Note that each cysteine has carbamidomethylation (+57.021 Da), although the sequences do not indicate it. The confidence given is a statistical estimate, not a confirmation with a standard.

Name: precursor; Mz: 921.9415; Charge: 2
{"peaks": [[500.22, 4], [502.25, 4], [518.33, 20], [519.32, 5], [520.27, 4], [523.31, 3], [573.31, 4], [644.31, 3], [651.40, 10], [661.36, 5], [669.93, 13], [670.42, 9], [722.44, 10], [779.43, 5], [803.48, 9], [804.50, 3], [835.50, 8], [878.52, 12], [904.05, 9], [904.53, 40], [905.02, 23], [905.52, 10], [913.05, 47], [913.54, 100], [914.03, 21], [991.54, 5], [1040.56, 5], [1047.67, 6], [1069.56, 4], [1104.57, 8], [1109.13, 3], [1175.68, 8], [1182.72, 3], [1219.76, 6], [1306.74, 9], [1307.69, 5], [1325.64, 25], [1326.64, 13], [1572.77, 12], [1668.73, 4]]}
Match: GSMNDRIHEVADLTER
Confidence in the match: 90%
Mods: none
Formula: C74H123N25O28S
Calculated mass: 1841.8690 Da
Precursor mass error: -0.3 ppm
Source protein: Alkylhydroperoxidase (BAE27_02740, A0A1E7YQI1)
Taxon: Acidithiobacillus caldus
Observed mass: 1841.868 Da
Annotation: 913.05: p-H2O^2+ | 1325.64: b(12) | 518.33: y(4) | 669.93: y(11)^2+ | 1326.64: b(12) isotope | 803.48: y(7) | 519.32: y(4) isotope | 661.36: b(6) | 1040.56: b(9) | 1069.56: y(9) | 1668.73: b(15) | 500.22: y(4)-H2O | 644.31: b(6)-NH3 | 1182.72: y(10) | 804.50: y(7) isotope

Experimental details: Sample source (organism): Acidithiobacillus caldus. Sample conditions: material: planktonic cells. Proteins were digested with trypsin. Acquired on LTQ Orbitrap Elite. MS2 resolution: low (0.5 m/z tolerance).